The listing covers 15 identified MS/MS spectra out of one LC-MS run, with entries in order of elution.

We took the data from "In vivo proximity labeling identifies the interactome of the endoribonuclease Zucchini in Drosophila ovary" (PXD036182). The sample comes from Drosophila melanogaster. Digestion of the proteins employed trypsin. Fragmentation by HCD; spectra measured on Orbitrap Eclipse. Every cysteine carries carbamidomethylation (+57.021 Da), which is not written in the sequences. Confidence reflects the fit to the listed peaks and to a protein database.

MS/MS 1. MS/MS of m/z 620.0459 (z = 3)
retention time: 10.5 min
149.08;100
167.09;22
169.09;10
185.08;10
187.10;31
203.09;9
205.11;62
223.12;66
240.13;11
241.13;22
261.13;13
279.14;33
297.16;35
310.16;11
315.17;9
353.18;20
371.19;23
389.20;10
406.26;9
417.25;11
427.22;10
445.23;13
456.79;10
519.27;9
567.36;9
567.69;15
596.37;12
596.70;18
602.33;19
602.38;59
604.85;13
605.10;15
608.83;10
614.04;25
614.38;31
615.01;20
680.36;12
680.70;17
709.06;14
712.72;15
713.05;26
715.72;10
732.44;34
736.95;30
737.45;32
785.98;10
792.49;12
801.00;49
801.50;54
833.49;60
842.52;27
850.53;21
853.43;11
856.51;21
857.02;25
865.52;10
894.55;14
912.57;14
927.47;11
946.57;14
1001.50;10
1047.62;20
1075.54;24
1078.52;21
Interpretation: ASVKARVVTITGTRGTLK - 0.90
Peak labels:
ion	m/z
b3-H2O	240.13
b8++	406.26
y8++	417.25
b9++	456.79
y16+++	567.36
y16+++ isotope	567.69
y17+++	596.37
y17+++ isotope	596.70
prec-H2O+++	614.04
prec-NH3+++	614.38
y7	732.44
y14++	736.95
y14++ isotope	737.45
y15-NH3++	792.49
y15++	801.00
y15++ isotope	801.50
y8	833.49
y16++	850.53
b17++	856.51
b17++ isotope	857.02
b9-H2O	894.55
b9	912.57
y9	946.57
y10	1047.62

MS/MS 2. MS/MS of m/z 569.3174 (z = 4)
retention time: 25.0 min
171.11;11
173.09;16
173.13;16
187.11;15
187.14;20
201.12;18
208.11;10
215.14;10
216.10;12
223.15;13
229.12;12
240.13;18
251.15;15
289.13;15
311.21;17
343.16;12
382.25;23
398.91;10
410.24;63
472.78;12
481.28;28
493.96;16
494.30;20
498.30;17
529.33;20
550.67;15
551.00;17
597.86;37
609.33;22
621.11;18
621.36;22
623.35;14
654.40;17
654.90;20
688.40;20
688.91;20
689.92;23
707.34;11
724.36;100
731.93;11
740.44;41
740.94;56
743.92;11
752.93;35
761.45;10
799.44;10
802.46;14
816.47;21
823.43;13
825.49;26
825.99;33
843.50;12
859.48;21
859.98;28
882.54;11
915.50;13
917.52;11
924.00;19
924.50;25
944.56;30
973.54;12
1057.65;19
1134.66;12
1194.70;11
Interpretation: AGSLVENVEIQYKNKQVGGIK - 0.90
Peak labels:
ion	m/z
b3	216.10
b5-H2O	410.24
y11-NH3++	623.35
y12++	688.40
y12++ isotope	688.91
y13-H2O++	743.92
y13++	752.93
y14++	802.46
y8	843.50
y15++	859.48
y15++ isotope	859.98
y16-NH3++	915.50
y16++	924.00
y16++ isotope	924.50
y17++	973.54
y10	1134.66

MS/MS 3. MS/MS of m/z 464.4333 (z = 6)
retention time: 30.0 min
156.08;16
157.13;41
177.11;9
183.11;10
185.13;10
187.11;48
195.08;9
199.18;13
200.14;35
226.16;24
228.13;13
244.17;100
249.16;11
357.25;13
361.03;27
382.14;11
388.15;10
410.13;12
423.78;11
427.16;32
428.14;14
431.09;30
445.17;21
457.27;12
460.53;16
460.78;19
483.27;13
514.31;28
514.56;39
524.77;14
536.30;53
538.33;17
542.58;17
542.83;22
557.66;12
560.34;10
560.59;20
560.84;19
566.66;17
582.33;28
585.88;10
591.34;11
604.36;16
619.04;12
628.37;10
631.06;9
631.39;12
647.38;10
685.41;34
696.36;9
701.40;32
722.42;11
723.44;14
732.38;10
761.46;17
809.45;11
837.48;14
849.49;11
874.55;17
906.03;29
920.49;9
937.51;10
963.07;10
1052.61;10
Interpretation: DGNTGVALYTRKVLIQSKTEHLLPK - 0.90
Peak labels:
ion	m/z
y2-H2O	226.16
int. GVA	228.13
y2	244.17
y3	357.25
b4	388.15
b5-H2O	427.16
b5-NH3	428.14
b5	445.17
y10-NH3++	582.33
y16+++	631.06
y16+++ isotope	631.39
y11++	647.38
y17+++	685.41
y7	837.48
y9	1052.61

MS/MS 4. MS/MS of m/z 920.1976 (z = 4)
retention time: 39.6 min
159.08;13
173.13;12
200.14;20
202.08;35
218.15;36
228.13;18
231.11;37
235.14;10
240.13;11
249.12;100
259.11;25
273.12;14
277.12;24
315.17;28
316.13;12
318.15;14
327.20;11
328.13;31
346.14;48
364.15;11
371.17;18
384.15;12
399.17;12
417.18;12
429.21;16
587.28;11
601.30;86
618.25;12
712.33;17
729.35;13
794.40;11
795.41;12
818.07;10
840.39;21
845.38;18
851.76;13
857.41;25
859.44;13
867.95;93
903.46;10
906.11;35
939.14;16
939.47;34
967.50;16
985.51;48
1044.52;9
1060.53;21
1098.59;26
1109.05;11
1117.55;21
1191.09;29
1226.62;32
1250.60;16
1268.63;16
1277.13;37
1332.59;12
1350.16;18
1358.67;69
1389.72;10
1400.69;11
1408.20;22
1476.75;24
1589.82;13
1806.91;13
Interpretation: EFSANSNLVYTAFNGEKSEISYQIKQQPNGDAK - 0.99
Peak labels:
ion	m/z
int. SA	159.08
y2-H2O	200.14
int. NS	202.08
y2	218.15
int. NL	228.13
a2	249.12
b2-H2O	259.11
int. SAN	273.12
b2	277.12
y3-H2O	315.17
int. NSN	316.13
int. NLV	327.20
b3-H2O	346.14
b3	364.15
int. PNGD	384.15
b4-H2O	417.18
y8++	429.21
y6	601.30
b6-H2O	618.25
y7-NH3	712.33
y7	729.35
y21+++	794.40
y22+++	818.07
y8-NH3	840.39
b8-H2O	845.38
y23+++	851.76
y8	857.41
y16++	903.46
y24+++	906.11
y25+++	939.14
y25+++ isotope	939.47
y17++	967.50
y9	985.51
y19++	1060.53
y10	1098.59
y20-NH3++	1109.05
y20++	1117.55
y21++	1191.09
y22++	1226.62
y23-NH3++	1268.63
y23++	1277.13
y24-NH3++	1350.16
y24++	1358.67
y12	1389.72
y25++	1408.20
y13	1476.75
y14	1589.82

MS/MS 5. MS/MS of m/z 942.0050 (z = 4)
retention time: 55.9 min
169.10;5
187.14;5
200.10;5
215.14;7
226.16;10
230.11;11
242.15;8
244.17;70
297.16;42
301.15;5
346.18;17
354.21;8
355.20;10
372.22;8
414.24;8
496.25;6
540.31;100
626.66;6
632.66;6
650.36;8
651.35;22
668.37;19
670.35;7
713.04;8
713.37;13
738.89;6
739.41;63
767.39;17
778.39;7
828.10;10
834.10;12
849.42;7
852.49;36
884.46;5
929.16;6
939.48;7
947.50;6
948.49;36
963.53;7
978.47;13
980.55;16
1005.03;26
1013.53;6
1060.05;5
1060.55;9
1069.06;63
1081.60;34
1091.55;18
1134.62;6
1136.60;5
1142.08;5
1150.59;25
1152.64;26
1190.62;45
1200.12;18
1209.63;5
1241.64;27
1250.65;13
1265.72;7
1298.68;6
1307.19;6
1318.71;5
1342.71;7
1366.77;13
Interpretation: IGGDVAQHAELVKSAFGSQLQYVTLATQIAQPAQPK - 0.99
Peak labels:
ion	m/z
int. PA	169.10
int. TL-CO	187.14
int. AQ	200.10
int. TL	215.14
y2-H2O	226.16
int. TQ	230.11
int. QL	242.15
y2	244.17
int. AQP	297.16
int. ATQ	301.15
y3-H2O	354.21
y3-NH3	355.20
y3	372.22
int. LATQ	414.24
y5	540.31
b19+++	632.66
y6-NH3	651.35
y6	668.37
b20+++	670.35
b21+++	713.04
b21+++ isotope	713.37
b15++	738.89
y7	739.41
b22+++	767.39
b8	778.39
b24+++	834.10
b9	849.42
y8	852.49
b18++	884.46
b27+++	929.16
b19-H2O++	939.48
b19++	948.49
y9-NH3	963.53
b10	978.47
y9	980.55
b20++	1005.03
b21-H2O++	1060.05
b21-NH3++	1060.55
b21++	1069.06
y10	1081.60
b11	1091.55
y11-H2O	1134.62
y21-NH3++	1136.60
b22-NH3++	1142.08
b22++	1150.59
y11	1152.64
b12	1190.62
b23++	1200.12
b24-H2O++	1241.64
b24++	1250.65
y12	1265.72
b25-NH3++	1298.68
b25++	1307.19
b13	1318.71
b26++	1342.71
y13	1366.77

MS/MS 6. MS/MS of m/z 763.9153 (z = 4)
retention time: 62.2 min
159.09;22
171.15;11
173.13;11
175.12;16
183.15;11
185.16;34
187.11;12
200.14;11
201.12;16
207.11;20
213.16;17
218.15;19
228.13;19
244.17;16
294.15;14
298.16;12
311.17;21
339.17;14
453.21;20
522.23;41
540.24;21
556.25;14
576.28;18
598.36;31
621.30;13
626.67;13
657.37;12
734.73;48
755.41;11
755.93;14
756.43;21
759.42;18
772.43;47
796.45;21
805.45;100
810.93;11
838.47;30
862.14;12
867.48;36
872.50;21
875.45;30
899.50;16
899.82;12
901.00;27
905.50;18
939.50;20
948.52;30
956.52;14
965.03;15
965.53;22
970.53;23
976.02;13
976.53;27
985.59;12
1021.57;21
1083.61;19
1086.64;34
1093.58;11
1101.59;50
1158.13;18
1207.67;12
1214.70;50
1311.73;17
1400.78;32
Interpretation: [Gln->pyro-Glu]-QNLNSVVICLQSLGRKASNFNKPSIGPK - 0.90
Peak labels:
ion	m/z
int. SL-CO	173.13
int. VI-CO	185.16
int. SV	187.11
int. KA	200.14
int. SL	201.12
int. VI	213.16
int. NL	228.13
y2	244.17
a3	311.17
b3	339.17
b4	453.21
b5-H2O	522.23
b5	540.24
y6	598.36
b6-H2O	621.30
y20+++	734.73
y22+++	805.45
y23+++	838.47
y24+++	867.48
y17++	901.00
y25+++	905.50
y18-NH3++	956.52
y18++	965.03
y18++ isotope	965.53
y9-NH3	970.53
b18++	976.53
y19++	1021.57
y10	1101.59
y21++	1158.13
y22++	1207.67

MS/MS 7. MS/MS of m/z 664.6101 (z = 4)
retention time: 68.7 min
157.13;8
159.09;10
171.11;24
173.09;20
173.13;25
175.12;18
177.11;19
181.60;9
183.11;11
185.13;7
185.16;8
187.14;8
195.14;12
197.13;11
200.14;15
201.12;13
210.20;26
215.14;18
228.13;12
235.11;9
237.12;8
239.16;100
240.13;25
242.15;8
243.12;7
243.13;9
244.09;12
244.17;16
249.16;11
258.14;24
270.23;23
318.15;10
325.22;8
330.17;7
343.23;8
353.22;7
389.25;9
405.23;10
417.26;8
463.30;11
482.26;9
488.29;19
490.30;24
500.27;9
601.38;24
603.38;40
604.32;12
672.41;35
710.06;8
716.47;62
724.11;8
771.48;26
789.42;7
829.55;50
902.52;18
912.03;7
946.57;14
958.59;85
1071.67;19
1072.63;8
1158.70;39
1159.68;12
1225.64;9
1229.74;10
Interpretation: TADQISSLEHTTLVSGLMVALAGGKR - 0.90
Peak labels:
ion	m/z
b2	173.09
y1	175.12
y4	417.26
y5	488.29
y6	601.38
y7	672.41
y8	771.48
y9	902.52
y11	1072.63
Likely also present: VASIEILLTTIR (2+), giving b2 171.11, b3 258.14, y3 389.25, y4 490.30, b5 500.27, y5 603.38, y6 716.47, y7 829.55, y8 958.59, y9 1071.67, y10 1158.70, y11 1229.74

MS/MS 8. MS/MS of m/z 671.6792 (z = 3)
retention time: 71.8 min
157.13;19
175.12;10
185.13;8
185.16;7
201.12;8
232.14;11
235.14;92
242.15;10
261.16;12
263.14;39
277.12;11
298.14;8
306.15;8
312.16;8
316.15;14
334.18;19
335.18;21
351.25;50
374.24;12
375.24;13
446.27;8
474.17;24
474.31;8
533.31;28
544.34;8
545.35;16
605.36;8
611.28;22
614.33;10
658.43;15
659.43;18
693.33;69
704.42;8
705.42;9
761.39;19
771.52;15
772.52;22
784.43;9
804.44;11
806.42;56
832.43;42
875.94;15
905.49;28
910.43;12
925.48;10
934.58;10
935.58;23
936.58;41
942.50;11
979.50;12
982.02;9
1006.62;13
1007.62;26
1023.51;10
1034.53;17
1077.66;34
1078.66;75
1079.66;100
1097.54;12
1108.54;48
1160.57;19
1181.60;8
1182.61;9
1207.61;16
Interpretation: SREGALFAFEVLCSTLGR - 0.99
Peak labels:
ion	m/z
y1	175.12
y2	232.14
int. GAL	242.15
y4	446.27
y5	533.31
b6	614.33
y6	693.33
b7	761.39
a8	804.44
y7	806.42
b8	832.43
y8	905.49
b9	979.50
y9	1034.53
b10	1108.54
y10	1181.60
y10 isotope	1182.61
b11	1207.61

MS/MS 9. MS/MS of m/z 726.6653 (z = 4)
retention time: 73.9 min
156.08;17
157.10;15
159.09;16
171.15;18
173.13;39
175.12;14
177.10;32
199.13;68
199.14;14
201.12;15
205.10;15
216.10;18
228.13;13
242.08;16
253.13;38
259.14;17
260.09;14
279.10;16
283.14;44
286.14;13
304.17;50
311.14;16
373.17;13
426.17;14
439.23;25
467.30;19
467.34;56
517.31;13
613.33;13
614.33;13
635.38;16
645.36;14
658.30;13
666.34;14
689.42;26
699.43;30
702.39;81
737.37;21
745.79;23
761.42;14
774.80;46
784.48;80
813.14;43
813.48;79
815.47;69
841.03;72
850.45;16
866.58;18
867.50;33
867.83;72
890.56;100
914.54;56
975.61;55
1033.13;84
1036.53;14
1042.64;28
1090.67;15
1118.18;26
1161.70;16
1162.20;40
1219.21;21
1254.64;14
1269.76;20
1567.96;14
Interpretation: VGFYDSGLDGIVLGIKNIKVLGQTAGLR - 0.99
Peak labels:
ion	m/z
b2	157.10
y1	175.12
int. GF-CO	177.10
int. GF	205.10
int. NI	228.13
int. DSG-H2O	242.08
int. DSG	260.09
int. YD	279.10
int. FY-CO	283.14
int. GLD	286.14
b3	304.17
int. FY	311.14
int. DSGL	373.17
int. FYD	426.17
y5	517.31
y12++	635.38
y6	645.36
y13++	699.43
y7	702.39
y22+++	745.79
y23+++	774.80
y15++	784.48
y24+++	813.14
y24+++ isotope	813.48
y8	815.47
y16++	841.03
y25+++	867.50
y25+++ isotope	867.83
y17++	890.56
y9	914.54
y19++	975.61
y20++	1033.13
y10	1042.64
y22++	1118.18
y23++	1161.70
y23++ isotope	1162.20
y24++	1219.21
y12	1269.76
y15	1567.96

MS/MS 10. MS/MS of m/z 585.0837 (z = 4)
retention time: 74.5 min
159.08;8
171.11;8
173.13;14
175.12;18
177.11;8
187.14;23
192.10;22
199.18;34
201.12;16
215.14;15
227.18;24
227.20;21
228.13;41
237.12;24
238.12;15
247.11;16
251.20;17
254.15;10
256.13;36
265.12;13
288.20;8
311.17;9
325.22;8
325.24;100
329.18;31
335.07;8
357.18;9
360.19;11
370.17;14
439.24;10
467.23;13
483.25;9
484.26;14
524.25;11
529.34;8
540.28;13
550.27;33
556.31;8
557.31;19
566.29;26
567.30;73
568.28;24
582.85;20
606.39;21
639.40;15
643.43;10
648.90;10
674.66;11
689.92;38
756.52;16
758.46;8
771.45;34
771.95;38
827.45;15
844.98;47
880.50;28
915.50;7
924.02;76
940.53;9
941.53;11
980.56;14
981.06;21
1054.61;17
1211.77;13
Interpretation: YTLLSAFYTIHLRPPLYLR - 0.99
Peak labels:
ion	m/z
y1	175.12
a2	237.12
b2-H2O	247.11
b2	265.12
y2	288.20
b3-H2O	360.19
y9++	582.85
y10++	639.40
y11++	689.92
y6	758.46
y12++	771.45
y12++ isotope	771.95
y13++	844.98
y14++	880.50
y15-NH3++	915.50
y15++	924.02
y16++	980.56
y16++ isotope	981.06

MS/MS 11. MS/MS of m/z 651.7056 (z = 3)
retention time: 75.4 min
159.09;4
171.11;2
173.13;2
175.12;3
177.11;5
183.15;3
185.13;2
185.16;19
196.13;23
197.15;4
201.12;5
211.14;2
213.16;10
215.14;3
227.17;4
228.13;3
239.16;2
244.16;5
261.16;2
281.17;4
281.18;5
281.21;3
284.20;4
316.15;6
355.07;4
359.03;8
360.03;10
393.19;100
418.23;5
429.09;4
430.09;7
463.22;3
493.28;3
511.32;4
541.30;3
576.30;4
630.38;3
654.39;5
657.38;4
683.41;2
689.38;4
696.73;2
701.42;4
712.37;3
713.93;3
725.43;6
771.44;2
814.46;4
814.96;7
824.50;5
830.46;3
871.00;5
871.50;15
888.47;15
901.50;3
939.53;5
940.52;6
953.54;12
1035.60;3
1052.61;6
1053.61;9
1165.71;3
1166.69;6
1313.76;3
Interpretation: AKAQAAIAVEVAEALVKAAE - 0.90
Peak labels:
ion	m/z
y4	418.23
b6	541.30
y6	630.38
b7	654.39
y7-H2O	683.41
y7	701.42
b8	725.43
b9	824.50
y8	830.46
y9	901.50
b10	953.54
b11	1052.61

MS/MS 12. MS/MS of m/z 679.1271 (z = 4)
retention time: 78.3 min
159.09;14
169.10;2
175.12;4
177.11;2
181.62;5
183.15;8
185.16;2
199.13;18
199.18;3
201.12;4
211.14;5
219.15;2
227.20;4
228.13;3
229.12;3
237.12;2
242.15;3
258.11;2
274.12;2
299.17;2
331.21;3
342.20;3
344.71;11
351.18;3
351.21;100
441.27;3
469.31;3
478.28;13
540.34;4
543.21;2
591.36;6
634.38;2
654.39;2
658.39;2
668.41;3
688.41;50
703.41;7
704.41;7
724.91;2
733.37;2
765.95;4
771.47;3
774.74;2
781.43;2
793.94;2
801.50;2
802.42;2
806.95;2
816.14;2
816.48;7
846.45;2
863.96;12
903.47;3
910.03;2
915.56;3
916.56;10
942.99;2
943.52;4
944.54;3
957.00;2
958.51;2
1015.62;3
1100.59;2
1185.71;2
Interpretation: KINIAQFQKITYYDWLPLFVGR - 0.99
Peak labels:
ion	m/z
W immonium	159.09
y1	175.12
int. NIA	299.17
y3	331.21
y6++	344.71
b4	469.31
y4	478.28
b5	540.34
int. TYYD	543.21
y5	591.36
b11-H2O++	634.38
b6	668.41
y6	688.41
b12++	724.91
y7	801.50
b14++	863.96
b15++	957.00

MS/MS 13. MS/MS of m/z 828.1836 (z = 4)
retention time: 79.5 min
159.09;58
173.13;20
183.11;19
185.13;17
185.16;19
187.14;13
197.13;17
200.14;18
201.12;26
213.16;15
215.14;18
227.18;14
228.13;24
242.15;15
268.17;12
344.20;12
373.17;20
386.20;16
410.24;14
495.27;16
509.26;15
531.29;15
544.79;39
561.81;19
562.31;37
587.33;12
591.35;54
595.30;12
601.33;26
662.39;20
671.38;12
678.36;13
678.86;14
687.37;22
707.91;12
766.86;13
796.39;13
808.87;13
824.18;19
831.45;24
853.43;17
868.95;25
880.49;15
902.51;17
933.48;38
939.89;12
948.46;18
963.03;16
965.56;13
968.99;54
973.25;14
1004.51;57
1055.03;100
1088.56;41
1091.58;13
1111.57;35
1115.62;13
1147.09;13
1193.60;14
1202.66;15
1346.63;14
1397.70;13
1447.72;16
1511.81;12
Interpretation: GKNRVFEWALTAAEDCVTRAVTTAAPFVTK - 0.90
Peak labels:
ion	m/z
W immonium	159.09
int. VT-CO	173.13
int. VT-H2O	183.11
int. AL	185.13
int. LT-CO	187.14
int. LT-H2O	197.13
int. VT	201.12
int. LT	215.14
int. PFV	344.20
int. TAAE	373.17
b8++	509.26
b9++	544.79
y5	591.35
b10++	601.33
y6	662.39
b12-H2O++	678.36
b12-NH3++	678.86
b12++	687.37
b7	831.45
y16++	868.95
y17++	933.48
y18++	968.99
y19++	1004.51
y20++	1055.03
b9	1088.56
y21++	1111.57
y22++	1147.09

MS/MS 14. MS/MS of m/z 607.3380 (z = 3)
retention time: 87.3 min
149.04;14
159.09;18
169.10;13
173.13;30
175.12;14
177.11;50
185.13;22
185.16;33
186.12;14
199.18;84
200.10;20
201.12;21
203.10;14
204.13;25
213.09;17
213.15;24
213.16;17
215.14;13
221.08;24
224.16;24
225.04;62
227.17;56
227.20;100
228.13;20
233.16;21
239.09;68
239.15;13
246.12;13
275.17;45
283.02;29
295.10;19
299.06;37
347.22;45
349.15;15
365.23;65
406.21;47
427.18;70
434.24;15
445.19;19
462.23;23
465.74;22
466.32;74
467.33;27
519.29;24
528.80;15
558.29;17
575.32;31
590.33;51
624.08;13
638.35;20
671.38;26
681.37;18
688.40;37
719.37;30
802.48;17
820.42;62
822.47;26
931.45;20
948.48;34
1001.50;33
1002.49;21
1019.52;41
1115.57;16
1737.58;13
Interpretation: ILLSNFLAQTEALMAGK - 0.99
Peak labels:
ion	m/z
y2-H2O	186.12
a2	199.18
y2	204.13
b2	227.17
y3	275.17
int. SNF	349.15
y4	406.21
int. LSNF	462.23
y9-H2O++	465.74
y5	519.29
y11-NH3++	558.29
y6	590.33
b6-NH3	671.38
b6	688.40
y7	719.37
y8	820.42
y9-NH3	931.45
y9	948.48
y10-H2O	1001.50
y10-NH3	1002.49
y10	1019.52
y11-NH3	1115.57

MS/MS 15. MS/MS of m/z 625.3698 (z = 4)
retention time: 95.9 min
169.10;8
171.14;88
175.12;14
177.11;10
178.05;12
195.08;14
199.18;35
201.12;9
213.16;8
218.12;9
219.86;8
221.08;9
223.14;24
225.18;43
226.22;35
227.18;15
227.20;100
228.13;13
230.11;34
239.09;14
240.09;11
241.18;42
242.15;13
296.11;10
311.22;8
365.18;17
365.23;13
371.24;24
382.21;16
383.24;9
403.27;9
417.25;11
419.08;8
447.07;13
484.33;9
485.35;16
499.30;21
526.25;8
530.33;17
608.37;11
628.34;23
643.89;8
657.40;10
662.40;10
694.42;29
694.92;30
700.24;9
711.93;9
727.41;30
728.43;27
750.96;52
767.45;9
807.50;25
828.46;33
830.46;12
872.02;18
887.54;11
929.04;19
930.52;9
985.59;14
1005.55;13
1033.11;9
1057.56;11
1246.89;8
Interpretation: TQVSLLNELLTATVKRLETQLK - 0.90
Peak labels:
ion	m/z
b2	230.11
y11++	643.89
y12++	694.42
y12++ isotope	694.92
y13++	750.96
y14++	807.50
y15++	872.02
y7	887.54
y16++	929.04
y17++	985.59
y18-H2O++	1033.11
Likely also present: IIGFVPTILQIVM[Oxidation]QTTVEQPVR (4+), giving y1 175.12, b2 227.18, y3 371.24, y4 499.30, b5 530.33, y5 628.34, y6 727.41, b7 728.43, y7 828.46, y9 1057.56